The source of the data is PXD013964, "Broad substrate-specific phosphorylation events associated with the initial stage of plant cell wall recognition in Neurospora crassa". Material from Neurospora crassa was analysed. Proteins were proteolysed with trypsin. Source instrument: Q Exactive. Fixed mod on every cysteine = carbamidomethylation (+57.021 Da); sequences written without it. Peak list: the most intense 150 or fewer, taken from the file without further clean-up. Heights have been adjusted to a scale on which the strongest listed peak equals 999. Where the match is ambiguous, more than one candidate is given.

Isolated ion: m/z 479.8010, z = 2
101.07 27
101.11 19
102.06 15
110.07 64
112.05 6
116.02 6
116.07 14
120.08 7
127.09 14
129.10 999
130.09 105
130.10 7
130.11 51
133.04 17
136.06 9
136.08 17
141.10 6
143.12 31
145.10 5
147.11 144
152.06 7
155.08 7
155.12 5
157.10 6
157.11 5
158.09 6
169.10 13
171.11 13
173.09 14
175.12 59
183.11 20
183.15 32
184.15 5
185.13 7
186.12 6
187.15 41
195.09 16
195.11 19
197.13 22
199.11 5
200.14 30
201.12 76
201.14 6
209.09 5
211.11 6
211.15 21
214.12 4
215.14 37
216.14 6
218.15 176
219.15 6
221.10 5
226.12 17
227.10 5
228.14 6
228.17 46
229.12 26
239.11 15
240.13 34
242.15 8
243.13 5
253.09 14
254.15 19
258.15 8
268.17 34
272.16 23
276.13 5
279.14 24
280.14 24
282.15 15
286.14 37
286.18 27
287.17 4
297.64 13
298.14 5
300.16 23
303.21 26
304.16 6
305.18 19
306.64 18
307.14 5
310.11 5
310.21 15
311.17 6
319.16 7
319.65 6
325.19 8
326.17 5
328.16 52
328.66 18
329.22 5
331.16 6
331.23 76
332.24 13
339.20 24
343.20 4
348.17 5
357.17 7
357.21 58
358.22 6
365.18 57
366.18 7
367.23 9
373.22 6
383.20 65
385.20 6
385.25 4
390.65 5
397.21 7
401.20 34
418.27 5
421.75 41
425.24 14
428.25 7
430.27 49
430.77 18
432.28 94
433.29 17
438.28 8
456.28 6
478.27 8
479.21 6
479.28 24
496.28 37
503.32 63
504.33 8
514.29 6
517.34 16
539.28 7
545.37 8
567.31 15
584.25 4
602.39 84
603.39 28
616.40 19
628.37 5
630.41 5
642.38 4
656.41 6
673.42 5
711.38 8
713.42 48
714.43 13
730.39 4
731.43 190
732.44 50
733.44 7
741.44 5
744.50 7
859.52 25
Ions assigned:
- 101.11: K immonium
- 102.06: E immonium
- 129.10: y1-H2O
- 130.09: y1-NH3
- 130.11: y1-H2O M+1
- 147.11: y1
- 200.14: y2-H2O
- 201.12: y2-NH3
- 201.14: y2-H2O M+1
- 211.15: b2-NH3
- 218.15: y2
- 219.15: y2 M+1
- 228.17: b2
- 254.15: VAT-H2O internal
- 268.17: ATL-H2O internal
- 272.16: VAT internal
- 282.15: EVA-H2O internal
- 286.18: ATL internal
- 300.16: EVA internal
- 329.22: a3
- 331.23: y3
- 332.24: y3 M+1
- 339.20: b3-H2O
- 357.21: b3
- 358.22: b3 M+1
- 401.20: EVAT internal
- 421.75: y8-NH3^2
- 430.27: y8^2
- 430.77: y8^2 M+1
- 432.28: y4
- 433.29: y4 M+1
- 438.28: b4-H2O
- 456.28: b4
- 503.32: y5
- 504.33: y5 M+1
- 602.39: y6
- 603.39: y6 M+1
- 628.37: b6
- 713.42: y7-H2O
- 714.43: y7-H2O M+1
- 731.43: y7
- 732.44: y7 M+1
- 733.44: y7 M+2
- 859.52: y8
Call: VKEVATLAK
Conf.: 0.99
Chemical formula: C43H79N11O13
Error: +1.6 ppm
Backbone bonds with an ion: 8 of 8
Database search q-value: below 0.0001
From protein: 5-methyltetrahydropteroyltriglutamate--homocysteine S-methyltransferase (met-8, Q1K5P6)
Residues: 361-369
Precursor neutral mass: 957.587 Da